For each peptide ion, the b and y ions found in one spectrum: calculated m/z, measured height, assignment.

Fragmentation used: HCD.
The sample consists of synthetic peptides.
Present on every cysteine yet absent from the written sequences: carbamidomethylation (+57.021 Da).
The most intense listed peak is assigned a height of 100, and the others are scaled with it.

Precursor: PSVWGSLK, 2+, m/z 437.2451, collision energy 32
- 776.430 (100) y7;
- 590.330 (67) y5;
- 689.398 (54) y6;
- 185.092 (47) b2;
- 404.250 (43) y4;
- 147.113 (34) y1;
- 260.197 (14) y2;
- 347.229 (13) y3;
- 284.160 (10) b3;
- 614.293 (3) b6;
- 470.240 (2) b4;
- 527.261 (1) b5

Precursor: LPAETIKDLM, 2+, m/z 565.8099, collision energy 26
- 509.268 (100) y9(2+);
- 920.476 (19) y8;
- 491.284 (17) b9(2+);
- 150.058 (9) y1;
- 211.144 (9) b2;
- 434.742 (8) b8(2+);
- 720.396 (8) y6;
- 849.439 (8) y7;
- 868.477 (8) b8;
- 981.562 (8) b9;
- 1017.529 (7) y9;
- 411.224 (5) b4;
- 506.264 (5) y4;
- 263.142 (4) y2;
- 282.181 (4) b3;
- 512.271 (4) b5;
- 619.348 (4) y5;
- 625.356 (3) b6;
- 753.451 (3) b7

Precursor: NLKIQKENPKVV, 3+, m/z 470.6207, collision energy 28
- 591.864 (100) y10(2+);
- 597.354 (78) b10(2+);
- 646.888 (46) b11(2+);
- 527.816 (36) y9(2+);
- 118.086 (35) y1;
- 217.155 (28) y2;
- 442.302 (27) y4;
- 648.406 (26) y11(2+);
- 228.134 (23) b2;
- 556.345 (14) y5;
- 469.313 (12) b4;
- 813.483 (12) y7;
- 685.388 (11) y6;
- 427.758 (10) b7(2+);
- 484.780 (10) b8(2+);
- 356.229 (7) b3;
- 407.245 (7) y7(2+);
- 968.552 (7) b8;
- 345.250 (6) y3;
- 941.541 (6) y8;
- 854.509 (4) b7;
- 1054.625 (4) y9;
- 221.655 (1) y4(2+)

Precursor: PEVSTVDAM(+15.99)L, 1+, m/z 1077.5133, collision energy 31
- 728.346 (100) b7;
- 326.171 (95) b3;
- 227.103 (82) b2;
- 514.251 (72) b5;
- 279.137 (44) y2;
- 413.203 (34) b4;
- 799.383 (30) b8;
- 946.419 (30) b9;
- 613.319 (23) b6;
- 350.174 (15) y3

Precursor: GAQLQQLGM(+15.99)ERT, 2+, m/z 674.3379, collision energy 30
- 257.124 (100) b3;
- 609.266 (85) y5;
- 850.409 (55) y7;
- 978.467 (51) y8;
- 722.350 (47) y6;
- 370.208 (45) b4;
- 1091.551 (27) y9;
- 129.066 (24) b2;
- 498.267 (13) b5;
- 405.209 (12) y3;
- 276.167 (11) y2;
- 552.245 (8) y4;
- 626.326 (8) b6;
- 546.279 (7) y9(2+);
- 739.410 (7) b7;
- 489.737 (4) y8(2+);
- 361.679 (1) y6(2+);
- 796.431 (1) b8

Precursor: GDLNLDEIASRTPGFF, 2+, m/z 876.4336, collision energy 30
- 882.447 (100) y8;
- 1239.600 (72) y11;
- 467.229 (60) y4;
- 811.410 (45) y7;
- 995.531 (40) y9;
- 1124.573 (34) y10;
- 400.183 (27) b4;
- 1285.638 (25) b12;
- 313.155 (20) y2;
- 286.140 (18) b3;
- 513.267 (17) b5;
- 724.378 (17) y6;
- 1352.684 (17) y12;
- 1184.591 (16) b11;
- 568.277 (15) y5;
- 757.336 (12) b7;
- 166.086 (10) y1;
- 870.420 (7) b8;
- 628.294 (6) b6;
- 370.176 (4) y3;
- 1439.713 (4) b14;
- 173.056 (3) b2